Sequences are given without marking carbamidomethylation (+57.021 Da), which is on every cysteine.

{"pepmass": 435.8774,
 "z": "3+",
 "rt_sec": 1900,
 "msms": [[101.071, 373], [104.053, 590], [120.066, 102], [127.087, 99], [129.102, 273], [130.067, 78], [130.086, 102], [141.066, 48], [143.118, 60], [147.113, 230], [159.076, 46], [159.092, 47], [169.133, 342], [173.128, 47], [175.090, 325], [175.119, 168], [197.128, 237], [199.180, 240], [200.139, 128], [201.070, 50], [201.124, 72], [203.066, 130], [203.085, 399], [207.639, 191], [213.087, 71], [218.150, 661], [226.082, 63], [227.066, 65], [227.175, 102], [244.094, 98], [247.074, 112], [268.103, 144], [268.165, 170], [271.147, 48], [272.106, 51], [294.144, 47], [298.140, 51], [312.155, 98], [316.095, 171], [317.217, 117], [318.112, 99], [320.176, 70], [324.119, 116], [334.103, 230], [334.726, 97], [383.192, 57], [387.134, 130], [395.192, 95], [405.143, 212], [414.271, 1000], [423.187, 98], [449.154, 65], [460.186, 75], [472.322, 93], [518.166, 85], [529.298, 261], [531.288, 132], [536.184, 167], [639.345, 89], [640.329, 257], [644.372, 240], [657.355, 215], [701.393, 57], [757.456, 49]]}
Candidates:
1) MAMDSLQDPVAK | 0.99
PTMs: none
Chemical formula: C54H92N14O19S2
Calculated monoisotopic mass: 1304.6105 Da
Precursor mass error: -0.1 ppm
Share of listed intensity explained: 69%
Bond coverage: 9 of 11
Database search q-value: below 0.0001
From protein: Soluble lytic murein transglycosylase SdpA (sdpA, A0A0H3C7P1)
Protein positions: 76-87
Order not shown by the fragments: M1-A2, M3-D4
Matched peaks: 101.07 -> imm. Q, 104.05 -> imm. M, 129.10 -> y1-H2O, 130.09 -> y1-NH3, 147.11 -> y1, 169.13 -> int PV-CO, 175.09 -> a2, 197.13 -> int PV, 200.14 -> y2-H2O, 201.12 -> y2-NH3, 203.07 -> int DS, 203.09 -> b2, 207.64 -> y4^2+, 213.09 -> int DP, 218.15 -> y2, 244.09 -> int QD, 247.07 -> int MD, 268.17 -> int PVA, 312.16 -> int DPV, 317.22 -> y3, 318.11 -> int AMD, 320.18 -> y6-H2O^2+, 383.19 -> int DPVA, 405.14 -> int AMDS, 414.27 -> y4, 449.15 -> b4, 529.30 -> y5, 536.18 -> b5, 639.35 -> y6-H2O, 640.33 -> y6-NH3, 657.36 -> y6

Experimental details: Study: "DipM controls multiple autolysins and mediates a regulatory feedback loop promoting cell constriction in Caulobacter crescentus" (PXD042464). Sample: Caulobacter vibrioides. Sample conditions: strain: NA1000 derivative; material: cells; extract: anti-FLAG co-immunoprecipitation after formaldehyde crosslinking. Cleaved with trypsin. Tandem mass spectra were obtained on Q Exactive Plus by means of HCD fragmentation.